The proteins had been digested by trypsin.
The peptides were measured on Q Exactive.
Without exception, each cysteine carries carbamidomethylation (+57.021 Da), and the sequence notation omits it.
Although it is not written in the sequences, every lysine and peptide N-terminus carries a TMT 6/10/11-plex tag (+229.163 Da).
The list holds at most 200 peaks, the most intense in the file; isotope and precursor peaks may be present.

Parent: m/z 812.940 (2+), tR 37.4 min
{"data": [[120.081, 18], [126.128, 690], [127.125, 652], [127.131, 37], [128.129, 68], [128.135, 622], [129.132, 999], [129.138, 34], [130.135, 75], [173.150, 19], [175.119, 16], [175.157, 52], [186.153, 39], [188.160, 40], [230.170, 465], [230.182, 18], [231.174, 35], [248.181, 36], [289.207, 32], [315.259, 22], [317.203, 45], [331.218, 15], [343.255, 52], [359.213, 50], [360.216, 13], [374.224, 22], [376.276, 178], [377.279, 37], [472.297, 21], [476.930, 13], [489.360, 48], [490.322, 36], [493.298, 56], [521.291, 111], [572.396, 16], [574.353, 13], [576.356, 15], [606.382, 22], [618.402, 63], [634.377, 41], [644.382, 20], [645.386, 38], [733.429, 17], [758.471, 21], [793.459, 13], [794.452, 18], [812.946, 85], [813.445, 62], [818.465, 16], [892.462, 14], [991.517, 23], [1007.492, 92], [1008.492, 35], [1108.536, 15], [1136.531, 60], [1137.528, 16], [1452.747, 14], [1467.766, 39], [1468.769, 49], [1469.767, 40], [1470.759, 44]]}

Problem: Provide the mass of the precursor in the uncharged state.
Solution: That works out to 1623.865 Da: (m/z − 1.00728) × 2.

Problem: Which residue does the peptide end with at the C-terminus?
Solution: K, lysine.

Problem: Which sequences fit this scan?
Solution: SGFIEEDELK
Probability: 99%
Alternatives: none

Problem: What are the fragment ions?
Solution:
129.132 → reporter ion
126.128 → reporter ion
127.125 → reporter ion
128.135 → reporter ion
230.170 → tag ion
376.276 → y1
521.291 → b3
1007.492 → b7
812.946 → precursor^2
130.135 → reporter ion
128.129 → reporter ion
618.402 → y3
813.445 → precursor^2 isotope
1136.531 → b8
493.298 → a3
489.360 → y2
317.203 → b1
634.377 → b4
127.131 → reporter ion
377.279 → y1 isotope
231.174 → tag ion isotope
1008.492 → b7 isotope
129.138 → reporter ion
289.207 → a1
991.517 → y6
374.224 → b2
606.382 → a4
120.081 → immonium F
733.429 → y4
1137.528 → b8 isotope
1108.536 → a8
892.462 → b6

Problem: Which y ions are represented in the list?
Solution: y1, y2, y3, y4 and y6.